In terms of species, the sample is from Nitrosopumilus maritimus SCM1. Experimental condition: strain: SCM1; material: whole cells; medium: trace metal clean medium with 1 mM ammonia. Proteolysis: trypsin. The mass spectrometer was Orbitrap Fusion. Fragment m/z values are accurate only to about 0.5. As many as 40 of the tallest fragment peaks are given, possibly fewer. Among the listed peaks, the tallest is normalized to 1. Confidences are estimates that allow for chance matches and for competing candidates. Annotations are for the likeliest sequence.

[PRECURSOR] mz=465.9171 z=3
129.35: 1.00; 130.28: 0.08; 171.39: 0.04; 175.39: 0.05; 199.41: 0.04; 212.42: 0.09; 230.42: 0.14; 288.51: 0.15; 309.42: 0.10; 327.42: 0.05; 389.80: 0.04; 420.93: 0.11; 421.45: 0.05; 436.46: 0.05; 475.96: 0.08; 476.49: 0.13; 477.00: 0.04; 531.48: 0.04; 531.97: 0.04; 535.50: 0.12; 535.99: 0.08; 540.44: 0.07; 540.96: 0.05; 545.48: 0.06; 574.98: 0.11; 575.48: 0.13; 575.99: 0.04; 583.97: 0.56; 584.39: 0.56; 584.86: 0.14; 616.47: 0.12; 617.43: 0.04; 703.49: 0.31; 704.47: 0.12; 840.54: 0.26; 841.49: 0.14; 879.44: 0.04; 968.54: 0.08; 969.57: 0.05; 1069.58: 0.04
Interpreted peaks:
y1 +R 175.39
y2 +L 288.51
y4 +QE 545.48
y5 +A 616.47
y6 +S 703.49
y7 +H 840.54
y7^2 420.93
y8 +Q 968.54
y9 +T 1069.58
y9^2 535.50
y10^2 +P 583.97
y10^3 389.80
b2 +TK 230.42
b3 +P 327.42
y8-H2O^2 475.96
y10-H2O^2 574.98
b2-H2O 212.42
y5 isotope 617.43
y6 isotope 704.47
y7 isotope 841.49
y8 isotope 969.57
Rank 1: TKPTQHSAQELR - 0.99
Elemental formula: C58H98N20O20
Calculated mass: 1394.7266 Da
Explained intensity: 50%
Bond coverage: 9 of 11
From protein: CTP synthase (pyrG, A9A2A4)
Taxon: Nitrosopumilus maritimus
Measured neutral mass: 1394.729 Da